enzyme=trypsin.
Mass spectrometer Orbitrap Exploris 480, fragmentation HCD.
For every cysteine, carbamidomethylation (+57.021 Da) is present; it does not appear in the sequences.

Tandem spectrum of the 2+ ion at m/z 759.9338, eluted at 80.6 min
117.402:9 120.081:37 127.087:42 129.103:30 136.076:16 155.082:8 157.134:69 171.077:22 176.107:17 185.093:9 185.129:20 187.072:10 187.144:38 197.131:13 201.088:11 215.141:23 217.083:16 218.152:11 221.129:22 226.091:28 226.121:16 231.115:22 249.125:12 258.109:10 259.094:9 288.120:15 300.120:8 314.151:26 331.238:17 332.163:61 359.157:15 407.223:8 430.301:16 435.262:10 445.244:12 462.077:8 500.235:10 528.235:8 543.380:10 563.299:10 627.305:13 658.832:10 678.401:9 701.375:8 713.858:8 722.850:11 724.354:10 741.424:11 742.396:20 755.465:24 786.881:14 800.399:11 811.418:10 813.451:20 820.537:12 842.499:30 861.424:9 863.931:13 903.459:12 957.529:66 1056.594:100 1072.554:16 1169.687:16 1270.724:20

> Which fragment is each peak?
1056.594 is y10; 957.529 is y9; 332.163 is b3-H2O; 120.081 is Imm-F; 129.103 is y1-H2O; 842.499 is y8; 755.465 is y7; 221.129 is a2; 231.115 is b2-H2O; 1270.724 is y12; 331.238 is y3; 430.301 is y4; 1169.687 is y11; 249.125 is b2; 445.244 is b4-H2O; 218.152 is y2; 543.380 is y5; 861.424 is b8; 300.120 is int DSP

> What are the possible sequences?
FTTIVDSPDIVLAK
Reliability: 90%